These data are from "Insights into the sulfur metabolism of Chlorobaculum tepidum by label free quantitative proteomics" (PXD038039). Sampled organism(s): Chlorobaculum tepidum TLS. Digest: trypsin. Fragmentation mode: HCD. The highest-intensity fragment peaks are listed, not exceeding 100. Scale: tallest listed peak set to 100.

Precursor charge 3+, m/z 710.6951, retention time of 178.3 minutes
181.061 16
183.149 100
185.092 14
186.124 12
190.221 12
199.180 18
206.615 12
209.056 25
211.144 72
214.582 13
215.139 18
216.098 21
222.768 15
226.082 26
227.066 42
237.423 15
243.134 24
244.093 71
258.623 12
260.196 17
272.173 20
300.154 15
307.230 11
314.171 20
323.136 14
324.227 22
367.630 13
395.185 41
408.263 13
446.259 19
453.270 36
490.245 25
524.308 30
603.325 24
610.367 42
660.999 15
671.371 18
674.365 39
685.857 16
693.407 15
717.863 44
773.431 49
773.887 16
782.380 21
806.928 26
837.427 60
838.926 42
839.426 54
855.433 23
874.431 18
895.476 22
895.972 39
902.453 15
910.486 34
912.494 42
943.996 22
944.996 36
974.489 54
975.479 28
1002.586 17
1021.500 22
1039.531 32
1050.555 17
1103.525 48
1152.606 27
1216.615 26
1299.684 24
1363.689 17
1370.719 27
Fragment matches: 272.173 (y2), 490.245 (y4), 603.325 (y5), 674.365 (y6), 837.427 (y7), 974.489 (y8), 1103.525 (y9), 1216.615 (y10), 1363.689 (y11), 717.863 (y12++), 782.380 (y13++), 838.926 (y14++), 895.476 (y15++), 943.996 (y16++), 244.093 (b2), 610.367 (y6-CH4SO), 773.431 (y7-CH4SO), 910.486 (y8-CH4SO), 1039.531 (y9-CH4SO), 1299.684 (y11-CH4SO), 1370.719 (y12-CH4SO), 806.928 (y14-CH4SO++), 226.082 (b2-H2O), 227.066 (b2-NH3), 323.136 (b3-H2O), 216.098 (a2), 314.171 (internal LEA), 324.227 (internal PLL), 453.270 (internal PLLE), 524.308 (internal PLLEA), 671.371 (internal PLLEAF), 839.426 (y14++ iso1), 895.972 (y15++ iso1)
Interpretation: DQPLLEAFLEHYAIAM(ox)PR
Confidence: high
Alternatives: none
Modified residues: oxidation on M16
Chemical formula: C97H148N24O28S
Calculated monoisotopic mass: 2129.0616 Da
Bond coverage: 14 of 17
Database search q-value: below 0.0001
Protein match: DNA alkylation repair enzyme (CT1302, Q8KCV8)
Residues: 193-210
Measured neutral mass: 2129.063 Da
Order taken from the database: D1-Q2, A15-M16, P17-R18